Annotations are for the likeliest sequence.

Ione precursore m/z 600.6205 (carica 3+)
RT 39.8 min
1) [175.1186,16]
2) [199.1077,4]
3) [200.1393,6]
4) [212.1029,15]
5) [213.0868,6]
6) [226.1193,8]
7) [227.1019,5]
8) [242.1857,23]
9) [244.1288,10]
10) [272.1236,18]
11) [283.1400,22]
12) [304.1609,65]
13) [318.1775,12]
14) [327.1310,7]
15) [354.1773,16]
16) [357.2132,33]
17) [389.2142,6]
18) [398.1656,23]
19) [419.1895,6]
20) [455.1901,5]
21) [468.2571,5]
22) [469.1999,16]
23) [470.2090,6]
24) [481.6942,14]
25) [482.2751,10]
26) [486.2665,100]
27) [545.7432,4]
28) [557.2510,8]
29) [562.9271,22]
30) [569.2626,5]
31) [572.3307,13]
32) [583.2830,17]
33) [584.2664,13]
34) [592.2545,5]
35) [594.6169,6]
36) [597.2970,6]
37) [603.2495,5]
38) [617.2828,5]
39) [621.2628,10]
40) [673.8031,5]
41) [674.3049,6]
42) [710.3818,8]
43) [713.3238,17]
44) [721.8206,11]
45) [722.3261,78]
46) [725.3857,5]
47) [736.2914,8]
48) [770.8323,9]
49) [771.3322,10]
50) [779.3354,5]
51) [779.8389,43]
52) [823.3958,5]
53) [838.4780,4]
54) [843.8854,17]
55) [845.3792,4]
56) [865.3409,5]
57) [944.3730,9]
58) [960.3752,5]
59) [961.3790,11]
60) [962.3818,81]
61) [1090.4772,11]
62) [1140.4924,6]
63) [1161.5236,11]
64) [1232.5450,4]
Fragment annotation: y1 at 175.12 | int PE-CO at 199.11 | int AK at 200.14 | int PN at 212.10 | int DP at 213.09 | int PE at 227.10 | b2 at 242.19 | int KD at 244.13 | int PNA at 283.14 | y2 at 304.16 | int DPN at 327.13 | int PNAA at 354.18 | b3 at 357.21 | int DPNA at 398.17 | y3 at 419.19 | y7++ at 481.69 | y8++ at 545.74 | y14+++ at 562.93 | precursor-H2O+++ at 594.62 | y4-H2O at 603.25 | y4 at 621.26 | y11++ at 673.80 | y11++ iso1 at 674.30 | b7 at 710.38 | y12-H2O++ at 713.32 | y12++ at 722.33 | y5 at 736.29 | y13-H2O++ at 770.83 | y13-NH3++ at 771.33 | y13++ at 779.84 | b8 at 838.48 | y14++ at 843.89 | y6 at 865.34 | y7-H2O at 944.37 | y7 at 962.38 | y8 at 1090.48 | y9 at 1161.52 | y10 at 1232.55
Candidate: IKDPNAAKPEDW[Oxidation]DER
Confidence: probable, 90%
Elemental formula: C77H118N22O28 | Precursor error: -5.0 ppm | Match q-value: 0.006 | From protein: Calreticulin (H671_3g9525, G3HCX8) | Protein's organism: Cricetulus griseus | Measured neutral mass: 1798.840 Da | Stretches of unproven order: none

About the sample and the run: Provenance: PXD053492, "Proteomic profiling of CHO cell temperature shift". Taxonomy: Cricetulus griseus. Sample conditions: strain: CHO-K1 (monoclonal antibody producing); material: cells; medium: SFM-II; treatment: temperature shift to 31 °C. Proteolytic enzyme: trypsin. Setup: Orbitrap Eclipse, HCD.